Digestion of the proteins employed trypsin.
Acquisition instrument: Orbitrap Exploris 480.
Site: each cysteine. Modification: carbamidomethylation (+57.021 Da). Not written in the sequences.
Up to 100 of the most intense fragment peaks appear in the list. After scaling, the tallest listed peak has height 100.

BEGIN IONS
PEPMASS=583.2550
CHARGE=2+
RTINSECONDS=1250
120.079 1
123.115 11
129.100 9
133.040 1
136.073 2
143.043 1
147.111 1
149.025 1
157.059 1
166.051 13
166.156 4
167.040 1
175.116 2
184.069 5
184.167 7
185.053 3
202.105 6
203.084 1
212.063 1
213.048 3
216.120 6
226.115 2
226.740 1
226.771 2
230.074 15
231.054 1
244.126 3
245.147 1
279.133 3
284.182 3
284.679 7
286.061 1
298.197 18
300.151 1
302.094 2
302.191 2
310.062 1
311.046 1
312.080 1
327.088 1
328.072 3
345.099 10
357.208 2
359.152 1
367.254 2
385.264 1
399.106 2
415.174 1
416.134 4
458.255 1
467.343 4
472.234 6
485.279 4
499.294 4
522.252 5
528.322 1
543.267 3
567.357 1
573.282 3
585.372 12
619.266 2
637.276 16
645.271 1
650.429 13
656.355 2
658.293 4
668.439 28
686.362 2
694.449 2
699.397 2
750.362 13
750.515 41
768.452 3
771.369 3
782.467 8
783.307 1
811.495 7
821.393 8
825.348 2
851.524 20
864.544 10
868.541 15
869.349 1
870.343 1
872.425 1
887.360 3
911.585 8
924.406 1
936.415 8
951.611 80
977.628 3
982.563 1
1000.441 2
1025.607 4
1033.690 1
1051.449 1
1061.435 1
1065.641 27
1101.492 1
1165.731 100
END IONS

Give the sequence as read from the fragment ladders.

At charge 2+, a precursor m/z of 583.2550 gives a neutral mass of 1164.495 Da.

Here is the y series, read from the C-terminus and starting from water plus a proton (19.018):
y1 166.051: +147.033 = M(+15.99)
y2 279.133: +113.082 = L/I
y4 522.252: +243.119 = possibly D + K, or G + W, or R + S
y5 637.276: +115.024 = D
y6 750.362: +113.086 = L/I
y7 821.393: +71.031 = A
y8 936.415: +115.022 = D
y9 1051.449: +115.034 = D
Remaining mass between the last y ion and MH+: 114.05 = N

b ions: N-terminus first, starting mass one proton (1.007):
b2 230.074: +229.067 = possibly D + N
b3 345.099: +115.025 = D
b4 416.134: +71.035 = A
b? 887.360: +471.226 = residues not identified by this step
b? 1000.441: +113.081 = L/I
The whole peptide (MH+ - H2O) lies 147.05 above the last b ion, matching M(+15.99)

So far the sequence reads NDDALD[243.119]LM(+15.99), with masses in place of the unread parts. Mass does not tell L from I, so L stands for either.

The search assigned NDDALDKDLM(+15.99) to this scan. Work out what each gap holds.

The gap of 243.119 is KD, calculated 243.122.
Calculated mass 1164.497 Da; observed 1164.495 Da.

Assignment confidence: confident
Labelled peaks: 637.276 (y5); 230.074 (b2); 750.362 (y6); 166.051 (y1); 345.099 (b3); 936.415 (y8); 821.393 (y7); 522.252 (y4); 416.134 (b4); 213.048 (b2-NH3); 887.360 (b8); 279.133 (y2); 328.072 (b3-NH3); 573.282 (y5-CH4SO); 399.106 (b4-NH3); 686.362 (y6-CH4SO); 1000.441 (b9); 619.266 (y5-H2O); 212.063 (b2-H2O); 1051.449 (y9); 458.255 (y4-CH4SO); 872.425 (y8-CH4SO); 327.088 (b3-H2O); 870.343 (b8-NH3); 869.349 (b8-H2O)